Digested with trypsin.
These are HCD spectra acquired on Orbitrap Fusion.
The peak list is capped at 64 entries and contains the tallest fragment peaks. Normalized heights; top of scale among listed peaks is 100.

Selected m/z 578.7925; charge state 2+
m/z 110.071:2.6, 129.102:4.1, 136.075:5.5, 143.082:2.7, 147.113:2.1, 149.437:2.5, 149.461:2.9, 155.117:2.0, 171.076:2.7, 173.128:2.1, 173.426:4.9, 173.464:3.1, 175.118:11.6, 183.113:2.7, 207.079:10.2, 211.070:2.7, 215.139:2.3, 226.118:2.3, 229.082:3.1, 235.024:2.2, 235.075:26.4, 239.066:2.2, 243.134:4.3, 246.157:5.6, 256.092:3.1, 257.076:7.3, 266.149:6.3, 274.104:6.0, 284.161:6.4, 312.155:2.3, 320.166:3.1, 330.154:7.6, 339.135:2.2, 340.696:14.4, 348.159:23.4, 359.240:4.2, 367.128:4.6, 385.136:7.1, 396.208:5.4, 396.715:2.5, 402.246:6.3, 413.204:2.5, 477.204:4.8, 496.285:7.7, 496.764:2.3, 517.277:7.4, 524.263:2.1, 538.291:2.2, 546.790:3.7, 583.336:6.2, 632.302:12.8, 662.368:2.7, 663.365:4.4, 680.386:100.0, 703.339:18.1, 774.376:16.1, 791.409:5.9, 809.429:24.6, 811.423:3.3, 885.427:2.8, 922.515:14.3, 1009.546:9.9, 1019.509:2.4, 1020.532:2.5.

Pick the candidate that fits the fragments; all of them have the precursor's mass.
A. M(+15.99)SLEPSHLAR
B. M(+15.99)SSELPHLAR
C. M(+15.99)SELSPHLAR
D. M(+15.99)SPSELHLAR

Answer: A (M(+15.99)SLEPSHLAR). For the b and y ions, the match counts are 12 for A, 6 for B, 9 for C and 6 for D.

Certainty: 0.99
Ions assigned:
m/z 175.118: y1
m/z 246.157: y2
m/z 359.240: y3
m/z 583.336: y5
m/z 680.386: y6
m/z 340.696: y6++
m/z 809.429: y7
m/z 922.515: y8
m/z 1009.546: y9
m/z 235.075: b2
m/z 348.159: b3
m/z 477.204: b4
m/z 662.368: y6-H2O
m/z 663.365: y6-NH3
m/z 396.208: y7-H2O++
m/z 496.764: y9-NH3++
m/z 171.076: b2-CH4SO
m/z 284.161: b3-CH4SO
m/z 413.204: b4-CH4SO
m/z 207.079: a2
m/z 320.166: a3
m/z 215.139: internal-LE-CO
m/z 243.134: internal-LE
m/z 110.071: immonium H